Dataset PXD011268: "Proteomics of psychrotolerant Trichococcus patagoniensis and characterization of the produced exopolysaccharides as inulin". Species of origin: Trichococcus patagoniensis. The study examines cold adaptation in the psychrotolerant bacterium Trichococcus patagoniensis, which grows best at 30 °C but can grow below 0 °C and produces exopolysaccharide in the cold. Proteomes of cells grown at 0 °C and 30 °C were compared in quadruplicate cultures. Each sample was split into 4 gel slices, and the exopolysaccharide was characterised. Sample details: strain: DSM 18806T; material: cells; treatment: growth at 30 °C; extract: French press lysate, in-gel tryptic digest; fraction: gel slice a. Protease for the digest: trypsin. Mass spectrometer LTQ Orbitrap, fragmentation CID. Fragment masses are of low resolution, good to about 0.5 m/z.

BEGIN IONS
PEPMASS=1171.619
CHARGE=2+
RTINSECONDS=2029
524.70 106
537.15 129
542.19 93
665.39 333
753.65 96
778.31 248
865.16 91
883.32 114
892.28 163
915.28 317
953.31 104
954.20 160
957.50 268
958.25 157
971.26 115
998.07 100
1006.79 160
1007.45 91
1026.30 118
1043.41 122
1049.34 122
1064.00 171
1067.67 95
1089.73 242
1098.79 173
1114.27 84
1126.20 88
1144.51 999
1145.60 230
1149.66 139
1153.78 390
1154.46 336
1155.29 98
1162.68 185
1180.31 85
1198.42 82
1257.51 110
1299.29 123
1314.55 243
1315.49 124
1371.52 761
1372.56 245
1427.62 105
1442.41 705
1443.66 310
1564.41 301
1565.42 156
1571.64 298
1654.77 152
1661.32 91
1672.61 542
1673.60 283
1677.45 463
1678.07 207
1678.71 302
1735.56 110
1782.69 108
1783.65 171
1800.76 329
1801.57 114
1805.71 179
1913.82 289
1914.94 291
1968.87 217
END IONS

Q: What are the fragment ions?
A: 1144.51 (y10) | 1371.52 (y13) | 1442.41 (y14) | 1672.61 (y16) | 1677.45 (b16) | 665.39 (y6) | 1800.76 (y17) | 915.28 (y8) | 1564.41 (b15) | 1571.64 (y15) | 1914.94 (y18 13C) | 1913.82 (y18) | 1673.60 (y16 13C) | 957.50 (y18++) | 778.31 (y7) | 1372.56 (y13 13C) | 1314.55 (y12) | 1145.60 (y10 13C) | 1968.87 (b19) | 1162.68 (precursor-H2O++) | 1805.71 (b18) | 1064.00 (y20++) | 1783.65 (y17-NH3) | 954.20 (b9-NH3) | 1006.79 (y19++) | 1565.42 (b15 13C) | 1654.77 (y16-H2O) | 537.15 (y4) | 1315.49 (y12 13C) | 1299.29 (b13) | 1043.41 (y9) | 1026.30 (y9-NH3) | 971.26 (b9) | 1801.57 (y17 13C) | 883.32 (b8-NH3) | 1257.51 (y11) | 1782.69 (y17-H2O) | 1427.62 (b14) | 953.31 (b9-H2O) | 542.19 (b5) | 1180.31 (b12-H2O) | 1198.42 (b12)

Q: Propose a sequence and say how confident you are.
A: NTNVIQTEAGGITQHIGAYQVK
Reliability: high

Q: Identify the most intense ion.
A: m/z 1144.51 is y10: the last 10 residues (TQHIGAYQVK), charge 1+.